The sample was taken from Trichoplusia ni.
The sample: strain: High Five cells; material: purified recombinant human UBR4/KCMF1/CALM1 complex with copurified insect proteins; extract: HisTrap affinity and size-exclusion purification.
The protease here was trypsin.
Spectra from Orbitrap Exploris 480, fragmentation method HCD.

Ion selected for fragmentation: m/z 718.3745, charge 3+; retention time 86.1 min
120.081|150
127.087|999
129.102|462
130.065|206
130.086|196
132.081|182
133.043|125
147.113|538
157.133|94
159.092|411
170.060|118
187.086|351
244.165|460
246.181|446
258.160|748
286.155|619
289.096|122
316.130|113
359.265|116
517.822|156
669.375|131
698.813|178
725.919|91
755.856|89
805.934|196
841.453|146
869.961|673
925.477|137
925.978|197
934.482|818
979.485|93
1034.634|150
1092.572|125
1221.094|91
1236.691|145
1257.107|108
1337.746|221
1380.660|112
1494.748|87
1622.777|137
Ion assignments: y1 = 147.11, y2 = 246.18, y3 = 359.27, y9 = 1034.63, y9^2+ = 517.82, y11 = 1236.69, y12 = 1337.75, y12^2+ = 669.38, y13^2+ = 725.92, y14^2+ = 805.93, y15^2+ = 841.45, y16^2+ = 869.96, y17^2+ = 934.48, b2 = 286.16, y1-H2O = 129.10, y1-NH3 = 130.09, y17-H2O^2+ = 925.48, y17-NH3^2+ = 925.98, a2 = 258.16, int GAC(+57.02) = 289.10, int WE = 316.13, Imm-C(cam) = 133.04, Imm-W = 159.09
Peptide: VWEGAC(+57.02)LTSDYRSGVLIVK (very high, 99%)
Modifications: carbamidomethylation on C6
Chemical formula: C96H153N25O29S
Error: +1.4 ppm
Backbone bonds with an ion: 11 of 18
Protein: Unconventional myosin-Va isoform X1 (LOC113499869, A0A7E5W6V9)
Residues: 21-39
Organism: Trichoplusia ni
Neutral mass: 2152.102 Da
Order not shown by the fragments: V1-W2, S9-D10, Y11-L16